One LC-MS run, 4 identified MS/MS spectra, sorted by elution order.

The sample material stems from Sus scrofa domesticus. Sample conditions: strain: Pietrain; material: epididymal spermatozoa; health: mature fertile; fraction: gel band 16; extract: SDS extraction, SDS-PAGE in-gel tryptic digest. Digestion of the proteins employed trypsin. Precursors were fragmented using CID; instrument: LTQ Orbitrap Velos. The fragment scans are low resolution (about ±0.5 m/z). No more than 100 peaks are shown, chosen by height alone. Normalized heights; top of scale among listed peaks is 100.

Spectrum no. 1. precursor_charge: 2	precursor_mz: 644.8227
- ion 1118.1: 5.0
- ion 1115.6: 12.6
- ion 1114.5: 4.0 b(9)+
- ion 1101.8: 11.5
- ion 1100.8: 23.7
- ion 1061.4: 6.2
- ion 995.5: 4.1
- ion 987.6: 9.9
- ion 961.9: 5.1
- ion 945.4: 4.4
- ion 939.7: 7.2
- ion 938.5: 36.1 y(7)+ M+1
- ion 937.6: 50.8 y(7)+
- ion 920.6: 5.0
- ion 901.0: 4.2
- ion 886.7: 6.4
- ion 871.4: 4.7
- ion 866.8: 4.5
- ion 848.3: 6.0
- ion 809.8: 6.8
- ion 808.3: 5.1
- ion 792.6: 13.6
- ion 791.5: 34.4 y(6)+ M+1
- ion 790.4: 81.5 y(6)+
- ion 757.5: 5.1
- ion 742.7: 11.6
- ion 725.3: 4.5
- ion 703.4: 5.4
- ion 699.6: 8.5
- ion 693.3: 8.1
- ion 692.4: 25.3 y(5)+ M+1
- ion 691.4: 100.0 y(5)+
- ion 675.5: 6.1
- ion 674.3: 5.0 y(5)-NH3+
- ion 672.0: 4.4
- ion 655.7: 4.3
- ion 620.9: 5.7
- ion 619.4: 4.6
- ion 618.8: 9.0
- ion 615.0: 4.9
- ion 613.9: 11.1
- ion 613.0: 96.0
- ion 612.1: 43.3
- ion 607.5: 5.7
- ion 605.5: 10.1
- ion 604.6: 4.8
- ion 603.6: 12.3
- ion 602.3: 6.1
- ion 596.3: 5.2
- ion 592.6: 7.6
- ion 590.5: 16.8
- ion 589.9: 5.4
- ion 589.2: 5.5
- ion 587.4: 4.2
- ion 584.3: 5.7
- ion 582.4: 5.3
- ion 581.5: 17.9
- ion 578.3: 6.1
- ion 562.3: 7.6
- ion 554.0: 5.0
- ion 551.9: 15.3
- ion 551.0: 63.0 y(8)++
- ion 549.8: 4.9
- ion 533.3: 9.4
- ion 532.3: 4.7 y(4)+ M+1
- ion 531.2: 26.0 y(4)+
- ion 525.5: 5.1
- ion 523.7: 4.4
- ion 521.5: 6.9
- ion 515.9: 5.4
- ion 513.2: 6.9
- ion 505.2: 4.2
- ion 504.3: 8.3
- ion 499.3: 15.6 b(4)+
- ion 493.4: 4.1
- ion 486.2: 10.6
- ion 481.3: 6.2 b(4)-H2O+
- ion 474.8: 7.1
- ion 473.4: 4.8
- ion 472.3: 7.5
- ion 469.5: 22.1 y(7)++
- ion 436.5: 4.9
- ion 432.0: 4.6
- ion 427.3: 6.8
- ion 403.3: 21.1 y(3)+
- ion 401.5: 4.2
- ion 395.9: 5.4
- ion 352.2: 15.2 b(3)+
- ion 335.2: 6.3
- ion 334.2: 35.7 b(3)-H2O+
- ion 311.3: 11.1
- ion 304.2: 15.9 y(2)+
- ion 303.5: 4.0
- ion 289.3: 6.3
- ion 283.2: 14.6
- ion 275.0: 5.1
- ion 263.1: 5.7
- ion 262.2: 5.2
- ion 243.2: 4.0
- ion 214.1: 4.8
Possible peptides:
- STYFVC[+57.0215]KVER (very high, 99%)
Mass error: +2.1 ppm
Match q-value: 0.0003
From protein: Uncharacterized protein (A0A8D1E8J2)
Protein positions: 70-79
Organism: Sus scrofa

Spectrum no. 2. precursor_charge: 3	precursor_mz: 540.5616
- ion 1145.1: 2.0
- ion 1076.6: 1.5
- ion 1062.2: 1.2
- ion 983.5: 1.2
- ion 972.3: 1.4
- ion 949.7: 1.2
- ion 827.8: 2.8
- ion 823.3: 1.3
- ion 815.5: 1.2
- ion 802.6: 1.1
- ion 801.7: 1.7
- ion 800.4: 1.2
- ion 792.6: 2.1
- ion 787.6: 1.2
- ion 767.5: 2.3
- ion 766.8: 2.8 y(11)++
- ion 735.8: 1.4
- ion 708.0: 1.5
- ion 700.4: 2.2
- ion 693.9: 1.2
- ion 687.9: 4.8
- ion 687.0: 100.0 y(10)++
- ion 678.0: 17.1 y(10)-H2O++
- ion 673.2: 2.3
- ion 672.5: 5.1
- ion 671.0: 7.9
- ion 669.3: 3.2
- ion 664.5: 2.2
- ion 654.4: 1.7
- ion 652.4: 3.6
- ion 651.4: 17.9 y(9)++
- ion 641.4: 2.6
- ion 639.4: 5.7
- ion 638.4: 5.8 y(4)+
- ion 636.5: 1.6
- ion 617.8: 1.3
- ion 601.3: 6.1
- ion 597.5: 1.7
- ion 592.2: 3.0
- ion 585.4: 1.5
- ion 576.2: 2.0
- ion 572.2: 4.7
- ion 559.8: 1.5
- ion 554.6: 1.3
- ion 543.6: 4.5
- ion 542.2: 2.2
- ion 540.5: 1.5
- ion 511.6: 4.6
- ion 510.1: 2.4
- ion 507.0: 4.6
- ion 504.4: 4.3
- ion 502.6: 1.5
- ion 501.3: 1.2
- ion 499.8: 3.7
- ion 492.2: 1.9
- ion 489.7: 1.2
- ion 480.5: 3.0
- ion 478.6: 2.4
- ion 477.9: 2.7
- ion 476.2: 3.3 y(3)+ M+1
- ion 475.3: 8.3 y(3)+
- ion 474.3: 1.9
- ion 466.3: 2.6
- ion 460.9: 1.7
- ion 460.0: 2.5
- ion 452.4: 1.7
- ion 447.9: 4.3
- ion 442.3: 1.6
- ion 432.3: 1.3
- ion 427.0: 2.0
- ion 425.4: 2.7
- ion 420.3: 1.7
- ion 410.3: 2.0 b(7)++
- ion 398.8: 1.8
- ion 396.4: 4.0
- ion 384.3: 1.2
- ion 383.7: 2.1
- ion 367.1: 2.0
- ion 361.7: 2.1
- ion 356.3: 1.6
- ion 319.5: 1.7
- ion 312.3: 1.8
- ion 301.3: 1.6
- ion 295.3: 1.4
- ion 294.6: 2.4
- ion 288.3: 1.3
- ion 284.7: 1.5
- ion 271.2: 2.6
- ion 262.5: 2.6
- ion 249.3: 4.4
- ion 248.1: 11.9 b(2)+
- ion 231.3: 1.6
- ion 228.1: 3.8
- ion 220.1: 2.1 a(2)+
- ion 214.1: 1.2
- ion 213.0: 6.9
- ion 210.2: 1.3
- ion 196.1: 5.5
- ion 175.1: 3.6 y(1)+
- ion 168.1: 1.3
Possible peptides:
- SC[+57.0215]ATDHFYYYHR (very high, 99%)
Mass error: +0.4 ppm
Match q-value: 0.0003

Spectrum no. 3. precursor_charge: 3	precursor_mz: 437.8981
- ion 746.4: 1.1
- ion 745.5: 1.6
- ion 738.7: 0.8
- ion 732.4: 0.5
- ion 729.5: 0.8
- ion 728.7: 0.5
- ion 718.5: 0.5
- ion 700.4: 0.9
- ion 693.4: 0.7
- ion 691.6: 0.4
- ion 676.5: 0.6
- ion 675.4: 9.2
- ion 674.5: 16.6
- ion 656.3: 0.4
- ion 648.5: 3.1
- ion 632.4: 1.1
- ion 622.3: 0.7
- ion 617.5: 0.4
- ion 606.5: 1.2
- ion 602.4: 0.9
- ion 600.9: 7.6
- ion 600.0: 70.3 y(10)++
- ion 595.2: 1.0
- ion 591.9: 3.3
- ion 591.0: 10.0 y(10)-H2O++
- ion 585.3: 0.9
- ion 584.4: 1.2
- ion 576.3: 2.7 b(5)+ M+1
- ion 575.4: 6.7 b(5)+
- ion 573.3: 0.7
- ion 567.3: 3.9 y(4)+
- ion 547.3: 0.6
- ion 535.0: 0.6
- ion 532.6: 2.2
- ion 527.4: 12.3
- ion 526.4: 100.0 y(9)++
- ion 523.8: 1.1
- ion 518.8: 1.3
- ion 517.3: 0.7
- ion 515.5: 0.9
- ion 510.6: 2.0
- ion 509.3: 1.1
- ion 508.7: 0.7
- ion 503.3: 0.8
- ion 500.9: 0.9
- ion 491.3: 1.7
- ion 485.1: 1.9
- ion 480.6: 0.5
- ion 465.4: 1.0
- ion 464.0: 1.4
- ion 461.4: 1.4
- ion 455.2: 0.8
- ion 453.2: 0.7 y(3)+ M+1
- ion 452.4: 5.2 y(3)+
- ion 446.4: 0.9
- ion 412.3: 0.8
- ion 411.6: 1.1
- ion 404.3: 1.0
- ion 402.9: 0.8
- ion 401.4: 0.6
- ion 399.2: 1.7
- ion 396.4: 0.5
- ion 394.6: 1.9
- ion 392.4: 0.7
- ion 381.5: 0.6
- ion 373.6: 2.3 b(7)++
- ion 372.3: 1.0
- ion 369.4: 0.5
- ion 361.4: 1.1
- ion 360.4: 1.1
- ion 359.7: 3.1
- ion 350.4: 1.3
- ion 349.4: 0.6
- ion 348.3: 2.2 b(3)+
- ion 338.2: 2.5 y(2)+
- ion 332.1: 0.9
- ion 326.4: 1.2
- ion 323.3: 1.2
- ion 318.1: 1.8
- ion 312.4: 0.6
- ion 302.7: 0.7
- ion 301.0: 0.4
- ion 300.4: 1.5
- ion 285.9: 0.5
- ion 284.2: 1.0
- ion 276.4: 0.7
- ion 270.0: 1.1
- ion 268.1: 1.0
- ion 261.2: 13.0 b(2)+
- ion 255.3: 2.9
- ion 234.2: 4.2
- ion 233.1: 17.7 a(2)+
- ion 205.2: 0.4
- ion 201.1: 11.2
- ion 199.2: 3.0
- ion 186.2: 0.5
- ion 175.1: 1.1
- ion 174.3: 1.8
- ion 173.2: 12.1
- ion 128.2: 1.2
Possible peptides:
- IFSRAGLDNYR (very high, 99%)
Mass error: -0.5 ppm
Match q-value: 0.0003
From protein: Lysozyme-like protein 1 (LOC100517051, A0A8D0UA14)
Protein positions: 30-40
Organism: Sus scrofa

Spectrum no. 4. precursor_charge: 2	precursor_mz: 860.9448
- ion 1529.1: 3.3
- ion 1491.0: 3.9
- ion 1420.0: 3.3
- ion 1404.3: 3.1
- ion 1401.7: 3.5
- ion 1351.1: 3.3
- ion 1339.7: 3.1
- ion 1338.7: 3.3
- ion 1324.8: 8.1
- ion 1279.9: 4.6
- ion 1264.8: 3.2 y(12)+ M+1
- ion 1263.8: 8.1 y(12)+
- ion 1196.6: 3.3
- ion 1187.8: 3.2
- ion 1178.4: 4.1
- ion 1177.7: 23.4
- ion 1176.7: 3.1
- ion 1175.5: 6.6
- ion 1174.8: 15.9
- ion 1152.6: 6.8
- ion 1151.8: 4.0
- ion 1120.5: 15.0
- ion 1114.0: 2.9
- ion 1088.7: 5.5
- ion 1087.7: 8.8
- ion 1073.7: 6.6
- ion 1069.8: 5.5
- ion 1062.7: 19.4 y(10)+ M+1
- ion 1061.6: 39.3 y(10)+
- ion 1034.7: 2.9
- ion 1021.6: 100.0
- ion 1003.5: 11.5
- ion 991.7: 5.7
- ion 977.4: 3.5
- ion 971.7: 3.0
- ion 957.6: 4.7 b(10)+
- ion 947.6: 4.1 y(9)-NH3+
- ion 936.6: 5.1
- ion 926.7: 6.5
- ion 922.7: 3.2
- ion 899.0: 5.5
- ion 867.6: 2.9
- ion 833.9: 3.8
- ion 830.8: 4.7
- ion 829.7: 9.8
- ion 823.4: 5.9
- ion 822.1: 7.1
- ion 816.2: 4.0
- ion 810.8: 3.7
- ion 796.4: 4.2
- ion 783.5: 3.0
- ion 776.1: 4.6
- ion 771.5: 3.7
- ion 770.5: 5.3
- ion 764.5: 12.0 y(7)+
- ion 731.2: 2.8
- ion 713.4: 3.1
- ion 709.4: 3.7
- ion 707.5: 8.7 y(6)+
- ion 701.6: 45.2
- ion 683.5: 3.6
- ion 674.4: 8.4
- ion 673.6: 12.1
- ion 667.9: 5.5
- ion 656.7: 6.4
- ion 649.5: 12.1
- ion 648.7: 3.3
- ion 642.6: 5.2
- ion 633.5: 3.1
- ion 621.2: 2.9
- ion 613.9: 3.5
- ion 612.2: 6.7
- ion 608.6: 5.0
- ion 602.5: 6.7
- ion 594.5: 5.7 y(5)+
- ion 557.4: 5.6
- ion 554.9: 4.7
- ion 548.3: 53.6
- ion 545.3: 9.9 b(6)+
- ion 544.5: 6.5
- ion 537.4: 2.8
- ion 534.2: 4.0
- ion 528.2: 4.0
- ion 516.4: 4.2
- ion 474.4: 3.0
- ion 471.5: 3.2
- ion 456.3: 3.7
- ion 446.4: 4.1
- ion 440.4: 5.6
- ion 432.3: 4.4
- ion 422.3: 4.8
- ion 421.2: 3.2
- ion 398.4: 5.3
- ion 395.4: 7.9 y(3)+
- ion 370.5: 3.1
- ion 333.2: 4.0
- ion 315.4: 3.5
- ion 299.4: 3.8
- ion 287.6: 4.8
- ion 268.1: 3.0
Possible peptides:
- TATLASDPSLGLQAYGR (high, 90%)
Mass error: -2.4 ppm
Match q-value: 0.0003